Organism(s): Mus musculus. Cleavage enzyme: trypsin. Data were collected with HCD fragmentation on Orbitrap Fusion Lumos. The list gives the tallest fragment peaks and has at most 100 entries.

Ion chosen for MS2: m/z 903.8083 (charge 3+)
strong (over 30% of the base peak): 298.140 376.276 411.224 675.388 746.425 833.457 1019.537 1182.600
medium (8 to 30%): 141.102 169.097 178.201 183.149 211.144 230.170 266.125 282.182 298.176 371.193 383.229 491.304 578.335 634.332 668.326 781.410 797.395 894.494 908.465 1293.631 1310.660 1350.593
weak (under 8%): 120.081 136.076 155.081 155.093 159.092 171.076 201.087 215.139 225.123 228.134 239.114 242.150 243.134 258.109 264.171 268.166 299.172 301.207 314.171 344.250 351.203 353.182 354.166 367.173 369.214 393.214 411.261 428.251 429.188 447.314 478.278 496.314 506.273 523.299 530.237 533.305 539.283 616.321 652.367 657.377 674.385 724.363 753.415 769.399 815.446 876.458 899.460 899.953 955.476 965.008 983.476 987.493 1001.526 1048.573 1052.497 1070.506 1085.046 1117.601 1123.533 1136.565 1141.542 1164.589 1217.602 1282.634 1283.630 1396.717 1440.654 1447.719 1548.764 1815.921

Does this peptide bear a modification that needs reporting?
Yes, the peptide has a TMT 6/10/11-plex tag on K22.

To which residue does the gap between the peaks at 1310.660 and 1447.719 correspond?
The separation is 137.059, consistent with histidine (H) at residue mass 137.059.

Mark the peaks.
m/z 136.076: imm Y
m/z 141.102: int PA-CO
m/z 155.081: int PG
m/z 159.092: imm W
m/z 169.097: int PA
m/z 183.149: a2
m/z 201.087: int AE
m/z 211.144: b2
m/z 215.139: int LT
m/z 225.123: int EL-H2O
m/z 230.170: tag ion
m/z 239.114: int TH
m/z 242.150: int LQ
m/z 243.134: int EL
m/z 258.109: int QE
m/z 264.171: b3-H2O
m/z 266.125: int HQ
m/z 268.166: int LPG
m/z 282.182: b3
m/z 298.140: int PAE
m/z 314.171: int AEL
m/z 353.182: int ELQ-H2O
m/z 367.173: int THQ
m/z 369.214: int PGLT
m/z 371.193: int ELQ
m/z 376.276: y1
m/z 383.229: a4
m/z 393.214: b4-H2O
m/z 411.224: b4
m/z 429.188: int HQY
m/z 491.304: y2
m/z 506.273: int PGLTH
m/z 530.237: int THQY
m/z 539.283: int PAELQ
m/z 578.335: y3
m/z 634.332: int PGLTHQ
m/z 652.367: b6
m/z 657.377: y4-H2O
m/z 668.326: int PAELQE
m/z 675.388: y4
m/z 724.363: y10(2+)
m/z 746.425: y5
m/z 753.415: a7
m/z 781.410: b7
m/z 815.446: y6-H2O
m/z 833.457: y6
m/z 894.494: b8
m/z 899.460: y14-H2O(2+)
m/z 899.953: y14-NH3(2+)
m/z 908.465: y14(2+)
m/z 965.008: y15(2+)
m/z 1001.526: y7-H2O
m/z 1019.537: y7
m/z 1048.573: b10
m/z 1085.046: y17-NH3(2+)
m/z 1164.589: y8-H2O
m/z 1182.600: y8
m/z 1293.631: y9-NH3
m/z 1310.660: y9
m/z 1447.719: y10
m/z 1548.764: y11
m/z 1815.921: y14

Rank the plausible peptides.
1. LPAELQELPGLTHQYWSAPSDK(+229.16) (0.99)

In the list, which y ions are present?
y1, y2, y3, y4, y5, y6, y7, y8, y9, y10, y11, y14 and y15.

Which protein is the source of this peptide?
DNA repair nuclease/redox regulator APEX1 (Apex1, P28352), residues 103 to 124.